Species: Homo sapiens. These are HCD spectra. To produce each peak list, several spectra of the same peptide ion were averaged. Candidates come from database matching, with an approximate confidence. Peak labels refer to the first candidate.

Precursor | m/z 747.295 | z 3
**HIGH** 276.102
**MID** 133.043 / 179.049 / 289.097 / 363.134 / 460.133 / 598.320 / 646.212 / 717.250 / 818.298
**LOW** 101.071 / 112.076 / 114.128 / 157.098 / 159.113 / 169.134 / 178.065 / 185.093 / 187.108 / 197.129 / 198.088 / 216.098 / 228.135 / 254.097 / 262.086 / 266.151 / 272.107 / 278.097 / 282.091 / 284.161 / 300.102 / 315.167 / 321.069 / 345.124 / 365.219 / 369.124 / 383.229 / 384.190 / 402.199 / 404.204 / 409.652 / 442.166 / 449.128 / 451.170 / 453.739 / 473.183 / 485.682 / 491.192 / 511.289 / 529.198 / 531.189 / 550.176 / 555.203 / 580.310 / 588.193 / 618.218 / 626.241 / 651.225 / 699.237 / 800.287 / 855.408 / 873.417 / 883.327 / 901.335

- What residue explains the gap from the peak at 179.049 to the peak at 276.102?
  The residue mass of proline (P) is 97.053, which matches the gap of 97.053.

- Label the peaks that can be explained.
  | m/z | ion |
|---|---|
| 179.049 | y1 |
| 276.102 | y2 |
| 363.134 | y3 |
| 491.192 | y4 |
| 873.417 | y8 |
| 300.102 | b2 |
| 460.133 | b3 |
| 646.212 | b4 |
| 717.250 | b5 |
| 818.298 | b6 |
| 345.124 | y3-H2O |
| 473.183 | y4-H2O |
| 855.408 | y8-H2O |
| 282.091 | b2-H2O |
| 699.237 | b5-H2O |
| 800.287 | b6-H2O |
| 901.335 | b7-H2O |
| 112.076 | a1 |
| 272.107 | a2 |
| 618.218 | a4 |
| 157.098 | int(SP-CO) |
| 159.113 | int(VS-CO) |
| 169.134 | int(PV-CO) |
| 185.093 | int(SP) |
| 187.108 | int(VS) |
| 197.129 | int(PV) |
| 198.088 | int(QS-H2O) |
| 216.098 | int(QS) |
| 228.135 | int(VQ) |
| 262.086 | int(TC(+57.02)) |
| 266.151 | int(PVS-H2O) |
| 284.161 | int(PVS) |
| 289.097 | int(C(+57.02)Q) |
| 315.167 | int(SVQ) |
| 321.069 | int(C(+57.02)C(+57.02)) |
| 383.229 | int(PVSV) |
| 402.199 | int(SVQS) |
| 449.128 | int(C(+57.02)C(+57.02)Q) |
| 511.289 | int(PVSVQ) |
| 550.176 | int(TC(+57.02)C(+57.02)Q) |
| 598.320 | int(PVSVQS) |
| 101.071 | Imm-Q |
| 133.043 | Imm-C(cam) |

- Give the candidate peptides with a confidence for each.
  (+42.01)-PC(+57.02)C(+57.02)WATTC(+57.02)C(+57.02)QPVSVQSPC(+57.02) (confidence 0.99)

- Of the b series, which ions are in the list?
  b2, b3, b4, b5 and b6.

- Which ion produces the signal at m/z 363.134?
  For m/z 363.134, the assignment is y3: the last 3 residues (SPC), charge 1+.

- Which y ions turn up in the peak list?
  y1, y2, y3, y4 and y8.

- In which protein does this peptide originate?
  Keratin-associated protein 2-1 (KRTAP2-1, Q9BYU5), residues 91 to 108; it is shared, with other genes numbering 3.